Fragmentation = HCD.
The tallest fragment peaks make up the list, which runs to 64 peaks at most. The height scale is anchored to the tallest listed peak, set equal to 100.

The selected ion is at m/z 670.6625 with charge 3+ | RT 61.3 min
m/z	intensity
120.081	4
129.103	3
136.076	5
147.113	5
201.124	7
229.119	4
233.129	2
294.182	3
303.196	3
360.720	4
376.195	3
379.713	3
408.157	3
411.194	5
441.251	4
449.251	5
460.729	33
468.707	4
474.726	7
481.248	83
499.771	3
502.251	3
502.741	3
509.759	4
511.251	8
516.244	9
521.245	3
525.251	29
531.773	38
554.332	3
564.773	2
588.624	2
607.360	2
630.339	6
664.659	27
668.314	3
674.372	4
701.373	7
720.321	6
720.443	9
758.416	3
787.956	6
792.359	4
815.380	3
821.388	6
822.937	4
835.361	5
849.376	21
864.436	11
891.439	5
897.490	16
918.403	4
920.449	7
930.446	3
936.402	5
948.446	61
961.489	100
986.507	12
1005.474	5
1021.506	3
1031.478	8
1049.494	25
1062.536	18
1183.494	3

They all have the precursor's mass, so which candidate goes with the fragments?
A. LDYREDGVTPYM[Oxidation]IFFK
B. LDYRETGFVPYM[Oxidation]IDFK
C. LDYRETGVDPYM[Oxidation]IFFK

The answer is LDYREDGVTPYM[Oxidation]IFFK, option A.

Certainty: confident, 99%
Ions assigned:
* 147.113 = y1
* 294.182 = y2
* 441.251 = y3
* 554.332 = y4
* 701.373 = y5
* 864.436 = y6
* 961.489 = y7
* 481.248 = y7^2+
* 1062.536 = y8
* 531.773 = y8^2+
* 891.439 = y14^2+
* 229.119 = b2
* 792.359 = b6
* 849.376 = b7
* 948.446 = b8
* 474.726 = b8^2+
* 1049.494 = b9
* 525.251 = b9^2+
* 129.103 = y1-18
* 897.490 = y7-64
* 449.251 = y7-64^2+
* 499.771 = y8-64^2+
* 1031.478 = b9-18
* 516.244 = b9-18^2+
* 564.773 = b10-18^2+
* 201.124 = a2
* 920.449 = a8
* 664.659 = precursor-18^3+
* 408.157 = int(PYM[Oxidation])
* 521.245 = int(PYM[Oxidation]I)
* 668.314 = int(PYM[Oxidation]IF)
* 815.380 = int(PYM[Oxidation]IFF)
* 120.081 = imm F
* 136.076 = imm Y